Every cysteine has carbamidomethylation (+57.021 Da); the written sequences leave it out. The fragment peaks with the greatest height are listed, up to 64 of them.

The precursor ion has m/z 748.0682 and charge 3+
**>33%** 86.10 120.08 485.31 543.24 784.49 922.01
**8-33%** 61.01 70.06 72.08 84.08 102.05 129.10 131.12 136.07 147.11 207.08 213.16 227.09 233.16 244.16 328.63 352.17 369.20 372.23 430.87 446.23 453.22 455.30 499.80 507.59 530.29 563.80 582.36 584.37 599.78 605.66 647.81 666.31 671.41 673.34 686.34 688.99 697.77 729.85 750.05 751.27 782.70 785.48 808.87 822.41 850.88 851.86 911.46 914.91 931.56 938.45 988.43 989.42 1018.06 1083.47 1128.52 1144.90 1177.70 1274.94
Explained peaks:
- y1 +K, 147.11
- y4 +PQI, 485.31
- y5 +V, 584.37
- y6 +S, 671.41
- y7 +L, 784.49
- y8 +F, 931.56
- b9, 988.43
- b10^2 +P, 543.24
- b11^2 +L, 599.78
- b13^2 +LF, 729.85
- b12-17^2, 647.81
- P immonium, 70.06
- V immonium, 72.08
- K-17 immonium, 84.08
- L/I immonium, 86.10
- E immonium, 102.05
- F immonium, 120.08
- b9+i, 989.42
Ranked matches: {"SEEVDKNGEPLLFLSVPQIK": "fairly high, 90%"}
Mods: none | Formula: C101H164N24O33 | Explained intensity: 43% | Precursor neutral mass: 2241.183 Da | Order not shown by the fragments: S1-E9, P17-I19

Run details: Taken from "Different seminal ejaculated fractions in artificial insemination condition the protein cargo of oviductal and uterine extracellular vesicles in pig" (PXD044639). Sample origin: Sus scrofa domesticus. Conditions of this sample: strain: Large White x Landrace crossbred sows; time: day 6 after onset of estrus or insemination; method: Agilent 6550 Q-TOF, reversed-phase C18, positive ESI, auto MS/MS. Digestion of the proteins employed trypsin. Fragment ions were generated by CID.